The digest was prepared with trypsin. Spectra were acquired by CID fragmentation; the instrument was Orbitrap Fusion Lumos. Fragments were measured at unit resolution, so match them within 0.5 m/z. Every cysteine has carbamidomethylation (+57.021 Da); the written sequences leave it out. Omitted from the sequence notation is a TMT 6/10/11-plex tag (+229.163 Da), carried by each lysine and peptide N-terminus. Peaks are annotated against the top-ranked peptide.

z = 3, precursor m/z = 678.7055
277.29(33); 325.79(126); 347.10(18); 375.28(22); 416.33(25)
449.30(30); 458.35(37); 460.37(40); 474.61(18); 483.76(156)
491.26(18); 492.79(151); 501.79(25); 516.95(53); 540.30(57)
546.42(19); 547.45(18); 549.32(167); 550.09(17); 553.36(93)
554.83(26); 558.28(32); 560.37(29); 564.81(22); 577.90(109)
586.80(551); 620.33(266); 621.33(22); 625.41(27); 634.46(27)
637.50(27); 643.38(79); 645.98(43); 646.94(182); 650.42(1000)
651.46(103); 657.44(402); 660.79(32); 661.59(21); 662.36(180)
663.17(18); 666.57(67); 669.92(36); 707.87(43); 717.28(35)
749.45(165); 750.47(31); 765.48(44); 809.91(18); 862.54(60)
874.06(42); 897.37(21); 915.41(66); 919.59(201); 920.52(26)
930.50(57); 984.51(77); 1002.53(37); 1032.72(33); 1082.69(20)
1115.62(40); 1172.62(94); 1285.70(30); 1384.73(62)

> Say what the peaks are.
277.29  y4^2
325.79  y5^2
375.28  y6^2
416.33  y3
460.37  y8^2
491.26  b2
516.95  y9^2
549.32  b8-H2O^2
553.36  y4
558.28  b8^2
560.37  y10^2
577.90  b9-H2O^2
586.80  b9^2
620.33  b3
621.33  b3 13C
634.46  b10-H2O^2
643.38  b10^2
650.42  y5
651.46  y5 13C
707.87  y13^2
717.28  b4
749.45  y6
750.47  y6 13C
862.54  y7
874.06  b14^2
897.37  b6-H2O
915.41  b6
919.59  y8
920.52  y8 13C
930.50  b15^2
984.51  b7-H2O
1002.53  b7
1032.72  y9
1115.62  b8
1172.62  b9
1285.70  b10
1384.73  b11

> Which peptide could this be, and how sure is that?
  M[+15.9949]NEPPTSLGLVPHQIR (almost certain, 99%)

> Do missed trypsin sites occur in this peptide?
Zero missed sites.

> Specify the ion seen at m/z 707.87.
The ion y13^2 accounts for m/z 707.87: the last 13 residues (PPTSLGLVPHQIR), charge 2+.

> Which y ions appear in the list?
y3, y4, y5, y6, y7, y8, y9, y10 and y13.

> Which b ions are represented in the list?
b2, b3, b4, b6, b7, b8, b9, b10, b11, b14 and b15.